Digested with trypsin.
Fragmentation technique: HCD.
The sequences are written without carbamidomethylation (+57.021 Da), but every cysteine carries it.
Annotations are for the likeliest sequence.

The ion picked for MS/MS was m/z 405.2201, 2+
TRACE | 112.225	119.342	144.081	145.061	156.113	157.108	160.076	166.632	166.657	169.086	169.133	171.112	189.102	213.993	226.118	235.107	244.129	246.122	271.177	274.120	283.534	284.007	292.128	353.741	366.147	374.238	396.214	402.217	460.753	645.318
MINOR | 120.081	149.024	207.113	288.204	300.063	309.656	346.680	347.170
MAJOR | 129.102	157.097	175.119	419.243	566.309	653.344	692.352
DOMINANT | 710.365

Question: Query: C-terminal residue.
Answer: R, arginine.

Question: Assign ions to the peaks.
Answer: 175.119 = y(1)+, 288.204 = y(2)+, 419.243 = y(3)+, 566.309 = y(4)+, 653.344 = y(5)+, 710.365 = y(6)+, 157.097 = b(2)+, 244.129 = b(3)+, 157.108 = y(1)-H2O+, 271.177 = y(2)-NH3+, 402.217 = y(3)-NH3+, 692.352 = y(6)-H2O+, 346.680 = y(6)-H2O++, 347.170 = y(6)-NH3++, 226.118 = b(3)-H2O+, 129.102 = a(2)+, 396.214 = parent-H2O++, 145.061 = internal GS, 207.113 = internal SF-CO, 235.107 = internal SF, 274.120 = internal GSF-H2O, 292.128 = internal GSF, 366.147 = internal SFM, 120.081 = F immonium

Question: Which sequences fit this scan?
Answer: VGSFMIR
Reliability: confident

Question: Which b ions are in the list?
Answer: b2 and b3.